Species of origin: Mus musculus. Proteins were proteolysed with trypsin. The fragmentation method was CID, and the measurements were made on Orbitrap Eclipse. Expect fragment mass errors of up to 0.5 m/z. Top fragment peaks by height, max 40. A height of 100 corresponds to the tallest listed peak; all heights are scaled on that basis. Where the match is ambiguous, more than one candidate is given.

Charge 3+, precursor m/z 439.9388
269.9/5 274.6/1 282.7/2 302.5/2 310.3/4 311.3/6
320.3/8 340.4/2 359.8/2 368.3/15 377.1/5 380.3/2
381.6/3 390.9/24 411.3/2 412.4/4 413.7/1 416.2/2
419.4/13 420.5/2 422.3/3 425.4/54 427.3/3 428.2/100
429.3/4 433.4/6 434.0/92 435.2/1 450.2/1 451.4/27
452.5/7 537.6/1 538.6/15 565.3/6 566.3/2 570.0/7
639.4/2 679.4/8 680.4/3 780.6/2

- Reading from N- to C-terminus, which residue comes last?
  Lysine, written K.

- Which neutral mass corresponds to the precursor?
  Using (m/z − 1.00728) × 3, the mass is 1316.795 Da.

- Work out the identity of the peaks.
  y1 +K[TMTpro] (451.4) | y2 +S (538.6) | y2++ (269.9) | b5 (780.6) | b5++ (390.9) | y1-H2O (433.4)

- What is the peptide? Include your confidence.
  [TMTpro]-FGLGTSK[TMTpro]
Assignment confidence: strong, 90%

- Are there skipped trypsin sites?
  None present.

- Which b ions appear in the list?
  b5.

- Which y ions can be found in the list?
  y1 and y2.